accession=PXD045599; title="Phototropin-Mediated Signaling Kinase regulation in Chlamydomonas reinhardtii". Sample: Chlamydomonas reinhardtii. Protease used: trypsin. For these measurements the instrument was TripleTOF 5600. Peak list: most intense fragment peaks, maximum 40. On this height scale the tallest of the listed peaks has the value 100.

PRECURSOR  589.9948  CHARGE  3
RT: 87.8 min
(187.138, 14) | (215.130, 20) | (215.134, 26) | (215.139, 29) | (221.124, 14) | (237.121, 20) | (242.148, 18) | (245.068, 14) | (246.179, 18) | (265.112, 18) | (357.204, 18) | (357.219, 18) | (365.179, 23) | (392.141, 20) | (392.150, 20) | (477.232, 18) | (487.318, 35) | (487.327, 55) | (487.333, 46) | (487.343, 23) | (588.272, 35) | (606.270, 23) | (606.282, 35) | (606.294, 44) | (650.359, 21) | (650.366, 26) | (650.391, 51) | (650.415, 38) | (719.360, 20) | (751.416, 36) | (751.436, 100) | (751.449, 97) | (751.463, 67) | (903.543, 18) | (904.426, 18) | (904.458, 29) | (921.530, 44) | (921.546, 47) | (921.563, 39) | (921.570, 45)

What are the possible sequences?
LTFDEIQGLTYLQVK
Estimated confidence: 0.99

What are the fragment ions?
215.139 b2
246.179 y2
357.219 y3-NH3
477.232 b4
487.327 y4
588.272 b5-H2O
606.282 b5
650.391 y5
719.360 b6
751.436 y6
903.543 y8-H2O
904.426 b8
921.546 y8

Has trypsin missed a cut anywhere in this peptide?
Missed cleavages: none.

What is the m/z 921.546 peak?
Peak m/z 921.546 -> y8: the last 8 residues (GLTYLQVK), charge 1+.

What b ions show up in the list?
b2, b4, b5, b6 and b8.